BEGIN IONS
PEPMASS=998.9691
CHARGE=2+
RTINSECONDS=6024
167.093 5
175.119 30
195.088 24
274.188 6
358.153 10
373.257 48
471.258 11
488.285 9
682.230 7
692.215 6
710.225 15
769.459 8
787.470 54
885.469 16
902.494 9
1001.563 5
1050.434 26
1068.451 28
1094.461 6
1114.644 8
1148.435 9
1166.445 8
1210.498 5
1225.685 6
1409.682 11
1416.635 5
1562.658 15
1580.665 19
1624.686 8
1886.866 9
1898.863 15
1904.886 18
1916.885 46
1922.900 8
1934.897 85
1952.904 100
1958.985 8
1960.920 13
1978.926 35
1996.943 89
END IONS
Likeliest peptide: GHYTEGAELVDSVLDVVR + a calcium ion in place of two protons (+37.947 Da) (site open), strong
Fragment matches: p (1996.943), y7 (787.470), y3 (373.257), y1 (175.119), b2 (195.088), y8-NH3 (885.469), y4-NH3 (471.258), b3 (358.153), y8 (902.494), y4 (488.285), y10 (1114.644), y17-NH3 (1922.900), b15 (1624.686), y7-H2O (769.459), y11-H2O (1225.685), y2 (274.188), a2 (167.093), y9 (1001.563)

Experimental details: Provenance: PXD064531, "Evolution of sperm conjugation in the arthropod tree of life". The peptides result from digestion with trypsin. The mass spectrometer was Orbitrap Fusion Lumos.